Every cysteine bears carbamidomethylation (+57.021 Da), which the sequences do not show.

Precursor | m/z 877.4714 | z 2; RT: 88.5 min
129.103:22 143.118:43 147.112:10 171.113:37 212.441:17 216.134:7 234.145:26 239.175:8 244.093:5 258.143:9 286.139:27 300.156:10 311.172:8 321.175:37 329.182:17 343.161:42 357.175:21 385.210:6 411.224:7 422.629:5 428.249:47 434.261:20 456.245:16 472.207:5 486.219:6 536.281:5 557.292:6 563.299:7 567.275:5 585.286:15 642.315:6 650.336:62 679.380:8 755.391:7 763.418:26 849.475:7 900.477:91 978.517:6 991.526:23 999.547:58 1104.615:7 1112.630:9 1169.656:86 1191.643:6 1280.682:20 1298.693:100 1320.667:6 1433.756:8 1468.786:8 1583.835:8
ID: VADGIEGLVHISELSSK
Confidence: 0.99
Modified residues: none
Backbone bonds with an ion: 15 of 16
Source protein: 30S ribosomal protein S1 (rpsA, A0ACD4B9M4)
Observed mass: 1752.928 Da
Order not shown by the fragments: V1-A2
Fragment ions:
129.103: y1-H2O
143.118: a2
147.112: y1
171.113: b2
216.134: y2-H2O
234.145: y2
244.093: internal-ADG
258.143: a3
286.139: b3
300.156: internal-GIE
321.175: y3
343.161: b4
357.175: internal-ADGI
428.249: a5
434.261: y4
456.245: b5
557.292: a6
563.299: y5
567.275: b6-H2O
585.286: b6
642.315: b7
650.336: y6
755.391: b8
763.418: y7
900.477: y8
991.526: b10
999.547: y9
1104.615: b11
1112.630: y10
1169.656: y11
1191.643: b12
1280.682: y12-H2O
1298.693: y12
1320.667: b13
1433.756: b14
1468.786: y14
1583.835: y15

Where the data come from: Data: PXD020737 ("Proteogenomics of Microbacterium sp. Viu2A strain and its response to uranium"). Species: Microbacterium sp. Recorded for this sample: strain: Viu2A. The proteins had been digested by trypsin. The data come from Q Exactive HF.